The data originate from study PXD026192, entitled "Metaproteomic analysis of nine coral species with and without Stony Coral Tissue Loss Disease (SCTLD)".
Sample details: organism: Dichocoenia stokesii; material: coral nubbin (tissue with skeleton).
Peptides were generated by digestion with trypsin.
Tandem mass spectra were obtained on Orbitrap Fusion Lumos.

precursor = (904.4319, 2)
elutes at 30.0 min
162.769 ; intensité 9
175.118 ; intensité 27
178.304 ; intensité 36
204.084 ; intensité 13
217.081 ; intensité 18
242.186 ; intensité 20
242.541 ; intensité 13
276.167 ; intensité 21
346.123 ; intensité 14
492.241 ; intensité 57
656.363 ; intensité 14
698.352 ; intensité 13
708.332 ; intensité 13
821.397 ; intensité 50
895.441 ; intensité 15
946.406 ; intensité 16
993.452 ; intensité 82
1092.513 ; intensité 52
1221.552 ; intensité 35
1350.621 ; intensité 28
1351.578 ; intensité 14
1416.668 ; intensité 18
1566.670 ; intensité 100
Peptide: IKSEEEVGDTIDSETR
How sure: almost certain
Other candidates: none
Modifications: none; Formula: C73H122N20O33; Calculated monoisotopic mass: 1806.8483 Da; Mass error: +0.5 ppm; Bond coverage: 8 of 15; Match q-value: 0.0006; Precursor neutral mass: 1806.849 Da
Ions assigned:
mz,ion
175.118,y1
217.081,int(SE)
242.186,b2
276.167,y2
346.123,int(SEE)
492.241,y4
821.397,y7
993.452,y9
1092.513,y10
1221.552,y11
1566.670,y14